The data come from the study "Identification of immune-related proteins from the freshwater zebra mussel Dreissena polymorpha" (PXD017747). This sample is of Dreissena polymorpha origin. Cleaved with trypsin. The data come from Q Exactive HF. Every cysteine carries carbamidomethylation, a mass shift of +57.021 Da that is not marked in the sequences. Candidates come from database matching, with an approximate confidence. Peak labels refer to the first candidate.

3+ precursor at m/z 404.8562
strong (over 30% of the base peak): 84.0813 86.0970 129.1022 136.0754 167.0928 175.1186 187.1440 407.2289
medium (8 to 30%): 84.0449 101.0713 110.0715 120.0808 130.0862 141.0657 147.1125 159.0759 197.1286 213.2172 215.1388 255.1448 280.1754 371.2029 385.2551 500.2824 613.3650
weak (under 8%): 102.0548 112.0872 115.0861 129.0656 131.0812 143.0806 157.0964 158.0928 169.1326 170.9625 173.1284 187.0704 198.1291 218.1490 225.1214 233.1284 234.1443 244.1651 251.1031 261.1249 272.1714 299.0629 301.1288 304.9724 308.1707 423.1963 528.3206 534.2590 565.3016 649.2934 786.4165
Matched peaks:
ion	m/z
imm. L/I	86.0970
a(2)	187.1440
y(1)-H2O	129.1022
imm. Y	136.0754
imm. K-NH3	84.0813
y(1)	147.1125
imm. H	110.0715
b(2)-H2O	197.1286
y(1)-NH3	130.0862
b(2)	215.1388
y(3)	371.2029
y(5)	649.2934
y(2)	234.1443
Top hit: TLADYDYHSK
Confidence: 99%
Error: +0.7 ppm | Bonds covered: 5 of 9 | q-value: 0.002 | Species: Dreissena polymorpha | Measured neutral mass: 1211.547 Da | Residues the ladder does not order: T1-L2, A3-Y5, D6-Y7